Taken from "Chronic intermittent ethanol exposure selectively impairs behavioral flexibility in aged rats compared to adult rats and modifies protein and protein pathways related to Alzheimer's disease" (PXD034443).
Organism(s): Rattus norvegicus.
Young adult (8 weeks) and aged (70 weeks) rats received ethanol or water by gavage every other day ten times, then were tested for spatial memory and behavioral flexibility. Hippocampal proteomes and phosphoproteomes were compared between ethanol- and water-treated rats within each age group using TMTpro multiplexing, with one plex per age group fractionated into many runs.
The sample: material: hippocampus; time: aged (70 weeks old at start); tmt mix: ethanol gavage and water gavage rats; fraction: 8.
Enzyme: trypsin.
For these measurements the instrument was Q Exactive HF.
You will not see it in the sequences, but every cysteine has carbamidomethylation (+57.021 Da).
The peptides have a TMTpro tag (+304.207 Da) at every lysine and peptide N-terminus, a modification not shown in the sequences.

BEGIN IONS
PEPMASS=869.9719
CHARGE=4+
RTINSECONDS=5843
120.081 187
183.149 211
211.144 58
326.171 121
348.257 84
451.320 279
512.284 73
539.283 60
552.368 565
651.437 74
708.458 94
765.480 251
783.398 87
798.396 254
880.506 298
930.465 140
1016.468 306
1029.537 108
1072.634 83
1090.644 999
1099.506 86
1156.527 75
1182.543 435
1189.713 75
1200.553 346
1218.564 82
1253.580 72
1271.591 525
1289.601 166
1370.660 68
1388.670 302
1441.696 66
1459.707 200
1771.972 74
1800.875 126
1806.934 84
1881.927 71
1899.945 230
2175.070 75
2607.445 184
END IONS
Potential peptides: {"YNTDAM[Oxidation]TTAVALNNVQFLVPIDGGVTK": 0.99}
Molecular formula: C142[13C]14H252N34[15N]4O48S
Calculated monoisotopic mass: 3475.8518 Da
Mass error: +1.9 ppm
Share of listed intensity explained: 82%
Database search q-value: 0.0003
Observed mass: 3475.858 Da
Stretches of unproven order: Y1-D4, A5-M6, L12-N14, Q16-F17, P20-I21
Annotated peaks:
451.320,y1 +K
552.368,y2 +T
651.437,y3 +V
708.458,y4 +G
765.480,y5 +G
880.506,y6 +D
1090.644,y8 +PI
1189.713,y9 +V
798.396,b4
1016.468,b6 +AM[Oxidation]
1218.564,b8 +TT
1289.601,b9 +A
1388.670,b10 +V
1459.707,b11 +A
1800.875,b14 +LNN
1899.945,b15 +V
2175.070,b17 +QF
1072.634,y8-H2O
1099.506,b7-H2O
1200.553,b8-H2O
1271.591,b9-H2O
1370.660,b10-H2O
1441.696,b11-H2O
1881.927,b15-H2O
183.149,internal-PI-CO
211.144,internal-PI
326.171,internal-PID
539.283,internal-PIDGGV
120.081,imm F